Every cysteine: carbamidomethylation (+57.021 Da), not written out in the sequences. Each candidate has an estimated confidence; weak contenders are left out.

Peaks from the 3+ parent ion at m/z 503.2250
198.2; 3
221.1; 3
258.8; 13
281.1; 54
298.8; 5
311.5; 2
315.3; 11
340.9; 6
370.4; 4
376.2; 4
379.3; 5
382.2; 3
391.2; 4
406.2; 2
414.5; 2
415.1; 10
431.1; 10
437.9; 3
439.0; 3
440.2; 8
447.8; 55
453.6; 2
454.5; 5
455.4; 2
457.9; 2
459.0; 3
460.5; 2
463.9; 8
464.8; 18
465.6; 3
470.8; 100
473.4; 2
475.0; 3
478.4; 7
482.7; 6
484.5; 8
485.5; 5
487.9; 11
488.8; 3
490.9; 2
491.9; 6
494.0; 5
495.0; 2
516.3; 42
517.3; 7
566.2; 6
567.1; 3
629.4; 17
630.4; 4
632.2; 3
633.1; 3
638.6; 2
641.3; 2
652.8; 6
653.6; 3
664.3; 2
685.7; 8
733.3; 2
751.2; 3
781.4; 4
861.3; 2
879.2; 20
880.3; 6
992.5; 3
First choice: HVES(ph)MSQLPSGAGK
Estimated confidence: highly likely
Competing matches: HVESMS(ph)QLPSGAGK - less likely
The doubt is over which residue is modified.
Modified residues: phosphorylation on S4; Formula: C59H99N18O24PS; Mass error: -0.4 ppm; Backbone bonds with an ion: 6 of 13; Order not fixed by the main ion series: V2-M5, P9-A12, G13-K14
Identified fragments, taking the likeliest candidate: 470.8 = prec-H3PO4 3+; 447.8 = b8-H3PO4 2+; 516.3 = y6; 879.2 = b7; 629.4 = y7; 258.8 = y6 2+; 315.3 = y7 2+; 487.9 = b8-H2O 2+; 431.1 = b7-H2O 2+; 685.7 = y13 2+; 440.2 = b7 2+; 517.3 = y6 isotope; 652.8 = b12 2+; 566.2 = b5-H3PO4; 880.3 = b7 isotope; 379.3 = y8 2+; 391.2 = b7-H3PO4 2+; 630.4 = y7 isotope; 781.4 = b7-H3PO4; 992.5 = b8; 751.2 = b6; 567.1 = b5-H3PO4 isotope; 664.3 = b5

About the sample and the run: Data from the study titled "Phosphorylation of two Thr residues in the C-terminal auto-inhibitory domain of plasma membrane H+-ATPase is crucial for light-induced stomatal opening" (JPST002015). Species sampled: Arabidopsis thaliana. Recorded for this sample: material: guard cell protoplasts; extract: phosphopeptides (HAMMOC enrichment). Protease: trypsin. Run on LTQ Orbitrap. Fragment tolerance: 0.5 m/z.